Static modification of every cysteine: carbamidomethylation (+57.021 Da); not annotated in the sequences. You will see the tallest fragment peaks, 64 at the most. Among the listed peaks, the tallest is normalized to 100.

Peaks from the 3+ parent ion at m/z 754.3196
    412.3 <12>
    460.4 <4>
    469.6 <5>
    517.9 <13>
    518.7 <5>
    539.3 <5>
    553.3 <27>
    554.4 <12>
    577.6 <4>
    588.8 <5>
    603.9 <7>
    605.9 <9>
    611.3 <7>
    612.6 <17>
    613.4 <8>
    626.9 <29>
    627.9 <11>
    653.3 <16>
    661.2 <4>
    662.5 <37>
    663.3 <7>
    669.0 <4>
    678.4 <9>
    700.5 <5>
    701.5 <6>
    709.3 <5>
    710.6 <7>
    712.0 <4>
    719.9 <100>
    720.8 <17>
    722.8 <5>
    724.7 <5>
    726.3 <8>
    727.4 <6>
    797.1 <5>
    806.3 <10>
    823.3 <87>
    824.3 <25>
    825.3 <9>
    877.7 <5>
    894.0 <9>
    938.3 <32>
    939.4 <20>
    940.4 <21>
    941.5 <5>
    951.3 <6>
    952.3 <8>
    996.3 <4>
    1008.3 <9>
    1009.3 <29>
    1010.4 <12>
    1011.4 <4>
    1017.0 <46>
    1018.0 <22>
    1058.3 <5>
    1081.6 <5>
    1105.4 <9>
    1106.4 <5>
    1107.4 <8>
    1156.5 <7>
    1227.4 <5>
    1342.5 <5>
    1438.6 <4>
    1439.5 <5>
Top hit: VEMDGHHLDAFADPDDDYAK
Est. probability: 99%
Other contenders: none
PTMs: none; Elemental formula: C97H137N25O36S; Error: -0.4 ppm; Share of listed intensity explained: 69%; Bond coverage: 14 of 19; From protein: Putative cytochrome c oxidase subunit V (C3747_126g102, A0A2V2WHI3); Position in protein: 110-129
Peak labels: 719.9 = b13 2+, 823.3 = y7, 1017.0 = y18 2+, 662.5 = b12 2+, 938.3 = y8, 1009.3 = y9, 626.9 = b11 2+, 553.3 = b10 2+, 824.3 = y7 iso1, 939.4 = y8 iso1, 653.3 = b12-H2O 2+, 517.9 = b9 2+, 1010.4 = y9 iso1, 412.3 = y7 2+, 806.3 = b7, 1105.4 = b10, 894.0 = y16 2+, 678.4 = y18 3+, 726.3 = y6, 611.3 = y5, 1156.5 = y10, 951.3 = y17 2+, 709.3 = y6-NH3, 1106.4 = b10 iso1, 797.1 = y14 2+, 1342.5 = y12, 1081.6 = y19 2+, 1227.4 = y11, 1439.5 = b13 iso1, 1438.6 = b13

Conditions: This one is from Trypanosoma cruzi Dm28c. The study looks for protein interactors of the mRNA export factors TcSub2 and TceIF4AIII in Trypanosoma cruzi, to find new parts of the trypanosome mRNA maturation and export machinery. Each bait purification is paired with a wild-type control purification. Protease for the digest: trypsin. Mass spectrometer: LTQ Orbitrap XL ETD. Fragment tolerance: 0.5 m/z.